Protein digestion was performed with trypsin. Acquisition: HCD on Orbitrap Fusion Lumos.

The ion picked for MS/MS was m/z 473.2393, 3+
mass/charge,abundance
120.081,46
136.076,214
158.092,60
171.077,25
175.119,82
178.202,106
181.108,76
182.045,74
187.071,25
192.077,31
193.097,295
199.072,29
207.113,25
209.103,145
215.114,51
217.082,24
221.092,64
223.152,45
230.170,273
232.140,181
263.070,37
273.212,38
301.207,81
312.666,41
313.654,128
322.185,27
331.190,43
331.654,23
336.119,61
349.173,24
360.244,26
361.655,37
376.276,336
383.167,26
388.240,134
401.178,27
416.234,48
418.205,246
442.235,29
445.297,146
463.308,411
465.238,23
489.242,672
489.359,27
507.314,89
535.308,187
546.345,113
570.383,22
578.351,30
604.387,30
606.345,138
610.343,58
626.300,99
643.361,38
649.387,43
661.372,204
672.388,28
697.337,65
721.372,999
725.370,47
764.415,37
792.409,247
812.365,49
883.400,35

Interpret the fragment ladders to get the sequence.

For the precursor at m/z 473.2393 in charge state 3+, the neutral mass is 1416.696 Da.

y fragments, read from the C-terminus, starting with one water and one proton (19.018):
y1 175.119: +156.101 = R
y2 232.140: +57.021 = G
y? 418.205: +186.065 = a gap, perhaps W, or A + D, or E + G
y? 489.242: +71.037 = A
y? 626.300: +137.058 = H
y? 697.337: +71.037 = A
y? 812.365: +115.028 = D
y? 883.400: +71.035 = A
The whole peptide (MH+) lies 534.30 above the last y ion, matching an unassigned stretch

b series | from N-terminus | start H+ (1.007):
b1 301.207: +300.200 = A with the terminal +229.16
b2 388.240: +87.033 = S
b3 535.308: +147.068 = F
b4 606.345: +71.037 = A
b5 721.372: +115.027 = D
b6 792.409: +71.037 = A

Combined: (tmt)-ASFADAHA[gap 186.065]GR. These steps give only the mass of each gap.

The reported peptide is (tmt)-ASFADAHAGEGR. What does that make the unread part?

Gap 186.065 -> GE (186.064)
Total: 1416.695 Da calculated, 1416.696 Da from the precursor.

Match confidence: confident, 99%
Peak labels: 120.08 is Imm-F; 158.09 is y1-NH3; 175.12 is y1; 181.11 is internal AH-CO; 187.07 is internal AD; 209.10 is internal AH; 215.11 is y2-NH3; 230.17 is whole tag; 232.14 is y2; 273.21 is a1; 301.21 is b1; 313.65 is y6(2+); 349.17 is y7(2+); 360.24 is a2; 388.24 is b2; 401.18 is y4-NH3; 418.21 is y4; 465.24 is b7(2+); 489.24 is y5; 507.31 is a3; 535.31 is b3; 578.35 is a4; 606.35 is b4; 626.30 is y6; 697.34 is y7; 721.37 is b5; 764.42 is a6; 792.41 is b6; 812.37 is y8; 883.40 is y9